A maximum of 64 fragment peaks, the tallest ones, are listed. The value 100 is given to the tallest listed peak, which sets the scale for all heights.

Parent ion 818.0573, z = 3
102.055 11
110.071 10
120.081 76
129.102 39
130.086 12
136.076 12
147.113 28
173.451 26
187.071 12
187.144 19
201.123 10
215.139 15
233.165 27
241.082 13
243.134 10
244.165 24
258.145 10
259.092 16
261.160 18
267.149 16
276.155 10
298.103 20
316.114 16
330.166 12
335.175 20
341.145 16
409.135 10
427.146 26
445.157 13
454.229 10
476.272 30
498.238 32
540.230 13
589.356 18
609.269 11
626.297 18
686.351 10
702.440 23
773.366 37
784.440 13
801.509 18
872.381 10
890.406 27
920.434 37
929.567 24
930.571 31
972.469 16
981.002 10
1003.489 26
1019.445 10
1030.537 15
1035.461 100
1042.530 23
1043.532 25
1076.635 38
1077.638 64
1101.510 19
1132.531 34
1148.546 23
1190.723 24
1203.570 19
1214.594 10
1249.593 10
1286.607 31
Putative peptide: IFFTHEDLEATIDFFQYGMK
Confidence in the match: 99%
Not ruled out: none close
Modified residues: none | Molecular formula: C116H162N24O33S | Intensity explained: 51% | Backbone bonds with an ion: 13 of 19 | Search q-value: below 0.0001 | Protein match: Phenylacetate-coenzyme A ligase (paaK, A0AA86E063) | Position in protein: 108-127 | Stretches of unproven order: I1-F2, F3-D7, G18-M19
Annotation: imm. E 102.06 | imm. H 110.07 | imm. F 120.08 | y1-H2O 129.10 | y1-NH3 130.09 | imm. Y 136.08 | y1 147.11 | internal TI-CO 187.14 | internal TI 215.14 | a2 233.17 | internal LE 243.13 | b2 261.16 | internal TID 330.17 | y3 335.18 | y4 498.24 | y5-NH3 609.27 | y5 626.30 | y6 773.37 | b7 890.41 | y7 920.43 | b8 1003.49 | y8 1035.46 | b9 1132.53 | y9 1148.55 | b10 1203.57 | y10 1249.59 | b11-H2O 1286.61

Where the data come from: Species in the dataset: Sulfurospirillum multivorans and Sulfurospirillum cavolei NBRC 109482. Experimental condition: material: cells; extract: crude extract, short SDS gel cleanup. Protease for the digest: trypsin. MS2 spectra: HCD, acquired on Orbitrap Fusion.